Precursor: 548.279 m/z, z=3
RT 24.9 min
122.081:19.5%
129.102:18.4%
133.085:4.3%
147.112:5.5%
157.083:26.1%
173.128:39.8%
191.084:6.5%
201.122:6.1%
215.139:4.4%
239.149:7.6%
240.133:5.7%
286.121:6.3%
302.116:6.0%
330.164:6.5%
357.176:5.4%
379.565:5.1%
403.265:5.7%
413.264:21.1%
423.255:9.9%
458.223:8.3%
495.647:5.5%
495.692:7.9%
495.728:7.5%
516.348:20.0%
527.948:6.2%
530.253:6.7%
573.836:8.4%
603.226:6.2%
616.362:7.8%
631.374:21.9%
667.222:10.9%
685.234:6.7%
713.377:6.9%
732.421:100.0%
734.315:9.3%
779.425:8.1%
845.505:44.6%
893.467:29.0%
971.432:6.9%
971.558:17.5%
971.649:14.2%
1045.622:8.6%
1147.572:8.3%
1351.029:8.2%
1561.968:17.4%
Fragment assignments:
732.421: y6
845.505: y7
631.374: y5
516.348: y4
129.102: y1-H2O
667.222: b6-H2O
423.255: y7++
734.315: b7-CH4SO
1045.622: y9
573.836: y10++
458.223: int(TDLQ)
685.234: b6
330.164: int(ITD)
286.121: b3-CH4SO
403.265: y3
147.112: y1
357.176: int(DLQ)
What it could be:
- MAM[+15.9949]M[+15.9949]TSIITDLQKK	unlikely, 35%
- M[+15.9949]AM[+15.9949]MTSIITDLQKK	unlikely, 35%
- M[+15.9949]AMM[+15.9949]TSIITDLQKK	unlikely, 30%
Taxon: Spironucleus salmonicida; Measured neutral mass: 1641.815 Da

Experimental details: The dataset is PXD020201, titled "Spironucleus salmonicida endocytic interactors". Sample origin: Spironucleus salmonicida. The sample: extract: native anti-HA co-immunoprecipitation eluate. Digestion enzyme: trypsin. Instrument: Orbitrap Fusion Lumos.